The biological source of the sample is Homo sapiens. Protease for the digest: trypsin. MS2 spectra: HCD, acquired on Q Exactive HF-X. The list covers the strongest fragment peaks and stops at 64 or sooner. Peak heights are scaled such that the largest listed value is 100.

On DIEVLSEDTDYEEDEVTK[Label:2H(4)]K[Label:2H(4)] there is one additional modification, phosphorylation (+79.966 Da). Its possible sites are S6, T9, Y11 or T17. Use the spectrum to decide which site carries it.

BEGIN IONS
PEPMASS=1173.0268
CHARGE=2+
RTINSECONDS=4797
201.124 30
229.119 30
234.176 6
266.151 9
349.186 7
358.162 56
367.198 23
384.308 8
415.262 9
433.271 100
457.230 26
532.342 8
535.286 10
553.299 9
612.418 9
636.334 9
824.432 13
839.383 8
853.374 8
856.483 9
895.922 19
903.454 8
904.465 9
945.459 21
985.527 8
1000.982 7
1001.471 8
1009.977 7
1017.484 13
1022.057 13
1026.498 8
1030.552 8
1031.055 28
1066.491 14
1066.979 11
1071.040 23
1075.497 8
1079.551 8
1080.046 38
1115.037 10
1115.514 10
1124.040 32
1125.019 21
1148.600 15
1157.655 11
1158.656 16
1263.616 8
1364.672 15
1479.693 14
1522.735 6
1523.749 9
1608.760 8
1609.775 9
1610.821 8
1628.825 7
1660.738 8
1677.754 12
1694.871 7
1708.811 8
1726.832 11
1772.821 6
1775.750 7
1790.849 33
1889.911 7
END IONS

S6 fits y_11 at 1364.672, y_12 at 1479.693 and y_13 at 1608.760; the alternative, T9, fails to. Take y_9 at 1148.600, y_11 at 1364.672 and y_12 at 1479.693: this evidence fits S6 and not Y11. When tested against y_9 at 1148.600, y_11 at 1364.672 and y_12 at 1479.693, the placement at S6 holds and the placement at T17 does not. It sits on S6: DIEVLS[Phospho]EDTDYEEDEVTK[Label:2H(4)]K[Label:2H(4)].

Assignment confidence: 99%
Matched peaks: b_3 (358.162), y_15-H3PO4 (1790.849), parent-H3PO4^2+ (1124.040), a_2 (201.124), b_2 (229.119), b_4 (457.230), y_16-H3PO4^2+ (945.459), y_15-H3PO4^2+ (895.922), y_9 (1148.600), y_11 (1364.672), y_12 (1479.693), y_14-H3PO4 (1677.754), y_18^2+ (1115.514), y_13 isotope (1609.775), y_7 (856.483), y_5 (612.418), y_8 (985.527), y_3 (384.308), y_13 (1608.760), y_14-H3PO4^2+ (839.383), y_10 (1263.616), y_17-H3PO4^2+ (1009.977), y_16-H3PO4 (1889.911), y_14 (1775.750), internal TK[Label:2H(4)] (234.176)